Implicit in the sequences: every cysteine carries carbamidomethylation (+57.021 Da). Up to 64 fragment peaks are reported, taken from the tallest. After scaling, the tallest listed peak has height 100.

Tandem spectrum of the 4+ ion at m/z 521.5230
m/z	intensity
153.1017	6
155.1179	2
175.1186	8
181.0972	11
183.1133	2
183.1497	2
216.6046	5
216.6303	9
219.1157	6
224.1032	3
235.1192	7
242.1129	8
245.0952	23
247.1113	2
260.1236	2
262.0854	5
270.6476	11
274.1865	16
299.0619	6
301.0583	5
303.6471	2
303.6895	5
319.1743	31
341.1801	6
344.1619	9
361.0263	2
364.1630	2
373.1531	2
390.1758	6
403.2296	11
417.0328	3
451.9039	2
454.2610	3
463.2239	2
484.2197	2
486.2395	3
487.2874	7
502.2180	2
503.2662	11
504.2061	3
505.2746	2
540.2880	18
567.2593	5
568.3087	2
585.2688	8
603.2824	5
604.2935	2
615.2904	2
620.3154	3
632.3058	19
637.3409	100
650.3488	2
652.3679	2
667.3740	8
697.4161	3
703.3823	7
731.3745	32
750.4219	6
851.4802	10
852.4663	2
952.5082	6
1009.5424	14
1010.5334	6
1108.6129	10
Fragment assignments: 175.1186 y1 | 274.1865 y2 | 403.2296 y3 | 540.2880 y4 | 270.6476 y4++ | 637.3409 y5 | 319.1743 y5++ | 750.4219 y6 | 851.4802 y7 | 1009.5424 y9 | 505.2746 y9++ | 1108.6129 y10 | 390.1758 b3 | 503.2662 b4 | 632.3058 b5 | 731.3745 b6 | 620.3154 y5-NH3 | 373.1531 b3-NH3 | 486.2395 b4-NH3 | 568.3087 b5-CH4SO | 667.3740 b6-CH4SO | 1010.5334 b9-CH4SO | 703.3823 a6 | 219.1157 internal M(+15.99)V-CO | 235.1192 internal PH | 242.1129 internal GTT-H2O | 245.0952 internal PM(+15.99) | 247.1113 internal M(+15.99)V | 260.1236 internal GTT | 262.0854 internal NM(+15.99) | 344.1619 internal VPM(+15.99) | 364.1630 internal PHE | 603.2824 internal PM(+15.99)VGTT
Top hit: KNM(+15.99)IEVPM(+15.99)VGTTIPHEVR
Confidence: 99%
PTMs: oxidation on M3 and oxidation on M8; Formula: C89H151N25O28S2; Error: +1.3 ppm; Explained intensity: 77%; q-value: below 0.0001; From protein: Small ribosomal subunit protein uS5 (rpsE, P59125); Protein positions: 68-85; Protein's organism: Streptococcus mutans; Neutral mass: 2082.063 Da

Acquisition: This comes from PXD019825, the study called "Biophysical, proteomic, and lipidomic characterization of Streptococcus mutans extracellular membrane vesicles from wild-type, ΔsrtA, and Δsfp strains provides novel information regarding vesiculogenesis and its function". The analysed material came from Streptococcus mutans serotype C. The sample: material: cytoplasmic membrane; medium: Terleckyj defined medium; genotype: wild type. The proteins had been digested by trypsin. The experiment used Q Exactive HF as its mass spectrometer.